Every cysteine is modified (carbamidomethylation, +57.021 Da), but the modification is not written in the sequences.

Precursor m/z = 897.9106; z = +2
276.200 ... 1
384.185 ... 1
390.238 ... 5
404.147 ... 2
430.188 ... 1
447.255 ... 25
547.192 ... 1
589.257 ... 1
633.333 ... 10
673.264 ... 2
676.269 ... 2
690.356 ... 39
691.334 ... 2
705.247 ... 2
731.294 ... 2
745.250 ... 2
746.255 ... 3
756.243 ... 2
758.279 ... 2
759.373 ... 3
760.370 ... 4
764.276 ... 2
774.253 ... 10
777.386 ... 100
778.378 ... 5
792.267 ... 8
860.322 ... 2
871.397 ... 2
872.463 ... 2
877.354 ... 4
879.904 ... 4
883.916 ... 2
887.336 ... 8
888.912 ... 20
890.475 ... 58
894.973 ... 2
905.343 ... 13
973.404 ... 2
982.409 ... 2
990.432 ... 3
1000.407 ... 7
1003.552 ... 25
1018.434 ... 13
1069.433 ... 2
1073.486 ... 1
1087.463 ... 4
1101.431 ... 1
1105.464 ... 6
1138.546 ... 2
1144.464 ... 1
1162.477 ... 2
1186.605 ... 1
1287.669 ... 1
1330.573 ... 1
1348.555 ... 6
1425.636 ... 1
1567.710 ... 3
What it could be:
- VVFTADGTVM(ox)AACDHGK (moderate, 75%)
Neutral mass: 1793.807 Da
Labelled peaks:
b9: 890.475
b7: 690.356
b4: 447.255
parent-H2O^2+: 888.912
y8: 905.343
b6: 633.333
y8-H2O: 887.336
y10: 1105.464
y13: 1348.555
y10-H2O: 1087.463
b9-H2O: 872.463
y11: 1162.477
y11-H2O: 1144.464
y13-H2O: 1330.573

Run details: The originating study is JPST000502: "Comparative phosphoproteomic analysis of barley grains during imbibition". The study asks how after-ripening, which reduces grain dormancy, changes phosphosignaling in barley embryos during water imbibition. Freshly harvested and after-ripened half-grains were imbibed for 0, 1, 3 and 10 h, and the phosphoproteomes of the dissected embryos were compared. Recorded for this sample: organism: Hordeum vulgare; strain: Golden Promise; material: embryo; extract: phosphopeptide enrichment (HAMMOC, titania). Digestion of the proteins employed trypsin. What were the spectra measured on? TripleTOF 5600.